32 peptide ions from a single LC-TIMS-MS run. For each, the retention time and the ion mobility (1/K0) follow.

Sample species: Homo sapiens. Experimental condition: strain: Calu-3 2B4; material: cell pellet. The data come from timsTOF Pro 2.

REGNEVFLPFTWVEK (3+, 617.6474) RT 47.5 min; 1/K0 = 0.787
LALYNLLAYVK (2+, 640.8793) RT 52.2 min; 1/K0 = 0.970
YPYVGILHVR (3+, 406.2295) RT 35.5 min; 1/K0 = 0.780
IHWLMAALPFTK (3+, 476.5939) RT 47.3 min; 1/K0 = 0.754
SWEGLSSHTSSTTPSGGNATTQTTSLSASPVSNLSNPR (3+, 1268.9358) RT 36.8 min; 1/K0 = 1.154
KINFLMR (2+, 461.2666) RT 26.0 min; 1/K0 = 0.807
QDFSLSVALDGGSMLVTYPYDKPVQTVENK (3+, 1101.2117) RT 50.0 min; 1/K0 = 1.163
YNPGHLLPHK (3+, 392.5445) RT 17.3 min; 1/K0 = 0.707
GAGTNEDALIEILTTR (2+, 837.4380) RT 48.8 min; 1/K0 = 1.080
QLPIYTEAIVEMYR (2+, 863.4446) RT 49.2 min; 1/K0 = 1.086
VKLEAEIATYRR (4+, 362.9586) RT 23.1 min; 1/K0 = 0.726
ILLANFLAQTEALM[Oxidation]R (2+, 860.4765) RT 51.4 min; 1/K0 = 1.095
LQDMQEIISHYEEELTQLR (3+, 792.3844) RT 52.6 min; 1/K0 = 0.933
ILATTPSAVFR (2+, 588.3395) RT 35.6 min; 1/K0 = 0.901
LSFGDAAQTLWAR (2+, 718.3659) RT 45.0 min; 1/K0 = 0.995
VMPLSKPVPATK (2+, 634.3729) RT 20.2 min; 1/K0 = 0.942
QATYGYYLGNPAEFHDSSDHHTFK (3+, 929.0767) RT 31.8 min; 1/K0 = 1.023
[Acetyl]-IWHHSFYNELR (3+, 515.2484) RT 38.1 min; 1/K0 = 0.836
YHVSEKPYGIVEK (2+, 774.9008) RT 19.8 min; 1/K0 = 1.031
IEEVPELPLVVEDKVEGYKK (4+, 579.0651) RT 41.8 min; 1/K0 = 0.865
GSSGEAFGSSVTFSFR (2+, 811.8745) RT 40.9 min; 1/K0 = 1.058
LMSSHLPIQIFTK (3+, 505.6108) RT 41.1 min; 1/K0 = 0.774
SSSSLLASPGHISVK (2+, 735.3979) RT 27.4 min; 1/K0 = 1.036
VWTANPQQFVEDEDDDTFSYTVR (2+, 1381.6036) RT 47.0 min; 1/K0 = 1.333
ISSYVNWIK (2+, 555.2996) RT 37.4 min; 1/K0 = 0.878
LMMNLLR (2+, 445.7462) RT 38.3 min; 1/K0 = 0.794
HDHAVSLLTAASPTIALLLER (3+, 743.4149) RT 50.5 min; 1/K0 = 0.928
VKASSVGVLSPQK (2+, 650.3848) RT 45.4 min; 1/K0 = 0.951
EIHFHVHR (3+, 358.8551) RT 10.6 min; 1/K0 = 0.694
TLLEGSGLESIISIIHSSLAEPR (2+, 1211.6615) RT 56.5 min; 1/K0 = 1.293
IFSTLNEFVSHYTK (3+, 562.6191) RT 42.1 min; 1/K0 = 0.847
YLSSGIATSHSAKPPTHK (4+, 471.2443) RT 13.8 min; 1/K0 = 0.784